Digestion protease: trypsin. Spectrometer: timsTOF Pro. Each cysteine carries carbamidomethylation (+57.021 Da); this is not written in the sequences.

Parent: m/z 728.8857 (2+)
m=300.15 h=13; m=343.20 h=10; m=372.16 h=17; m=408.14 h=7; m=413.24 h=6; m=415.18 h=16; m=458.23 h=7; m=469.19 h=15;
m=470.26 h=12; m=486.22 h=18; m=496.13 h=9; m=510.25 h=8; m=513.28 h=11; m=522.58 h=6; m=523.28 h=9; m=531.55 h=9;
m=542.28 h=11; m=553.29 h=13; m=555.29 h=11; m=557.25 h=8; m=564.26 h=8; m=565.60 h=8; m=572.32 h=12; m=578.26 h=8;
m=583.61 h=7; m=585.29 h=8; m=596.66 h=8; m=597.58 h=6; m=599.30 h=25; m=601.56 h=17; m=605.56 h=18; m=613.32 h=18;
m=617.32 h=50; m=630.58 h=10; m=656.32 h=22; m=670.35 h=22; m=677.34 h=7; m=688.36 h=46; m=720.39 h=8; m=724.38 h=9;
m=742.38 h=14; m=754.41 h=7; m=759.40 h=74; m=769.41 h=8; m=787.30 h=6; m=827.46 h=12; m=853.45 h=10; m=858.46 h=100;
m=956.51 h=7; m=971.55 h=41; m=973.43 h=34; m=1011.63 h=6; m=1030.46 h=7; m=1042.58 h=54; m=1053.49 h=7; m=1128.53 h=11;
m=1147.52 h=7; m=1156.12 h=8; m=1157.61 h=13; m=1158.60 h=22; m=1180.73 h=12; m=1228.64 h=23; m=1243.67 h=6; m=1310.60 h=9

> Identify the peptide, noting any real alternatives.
{"DIADAIVAAGQDVAK": "99%"}

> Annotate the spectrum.
300.15 = b(3), 415.18 = b(4), 486.22 = b(5), 513.28 = y(11)-NH3^2, 542.28 = y(5)-H2O, 599.30 = b(6), 617.32 = y(6), 670.35 = y(7)-H2O, 688.36 = y(7), 742.38 = y(8)-NH3, 759.40 = y(8), 769.41 = b(8), 858.46 = y(9), 971.55 = y(10), 1042.58 = y(11), 1157.61 = y(12), 1228.64 = y(13)

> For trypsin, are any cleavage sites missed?
Count: 0.